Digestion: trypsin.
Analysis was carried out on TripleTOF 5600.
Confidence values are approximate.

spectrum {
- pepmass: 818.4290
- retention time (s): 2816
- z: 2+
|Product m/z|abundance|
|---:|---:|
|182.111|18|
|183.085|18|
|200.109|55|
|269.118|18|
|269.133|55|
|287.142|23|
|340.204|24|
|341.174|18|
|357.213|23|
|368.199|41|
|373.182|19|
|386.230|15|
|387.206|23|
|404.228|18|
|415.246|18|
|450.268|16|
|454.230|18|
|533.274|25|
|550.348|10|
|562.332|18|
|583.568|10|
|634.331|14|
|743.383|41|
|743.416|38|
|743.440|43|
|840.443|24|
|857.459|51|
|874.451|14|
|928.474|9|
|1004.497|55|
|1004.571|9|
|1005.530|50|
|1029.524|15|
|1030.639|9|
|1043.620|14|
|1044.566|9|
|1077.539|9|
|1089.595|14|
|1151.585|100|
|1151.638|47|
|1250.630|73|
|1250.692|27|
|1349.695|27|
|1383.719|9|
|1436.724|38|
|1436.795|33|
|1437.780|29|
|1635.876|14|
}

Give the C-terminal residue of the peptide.
The residue is arginine (R).

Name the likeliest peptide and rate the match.
AQSVVFFNPLEQTR
Posterior probability: 0.99
Competing matches: none in contention

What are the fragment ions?
1151.59	y9
1250.63	y10
1004.50	y8
200.11	b2
857.46	y7
368.20	b4-18
743.42	y6
1436.72	y12
1349.70	y11
533.27	y4
840.44	y7-17
287.14	b3
387.21	y3-17
269.12	b3-18
404.23	y3
454.23	internal NPLE
386.23	y3-18
1635.88	precursor

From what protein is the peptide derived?
Alpha-mannosidase (ZEAMMB73_Zm00001d037272, A0A1D6LW38, Zea mays), residues 681 to 694; number of other genes with the same peptide: 5.

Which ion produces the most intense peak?
Peak at m/z 1151.585, assigned y9: the last 9 residues (FFNPLEQTR), charge 1+.

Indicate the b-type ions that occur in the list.
b2 and b3.

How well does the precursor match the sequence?
Calc. m/z 818.4281, error +1.1 ppm.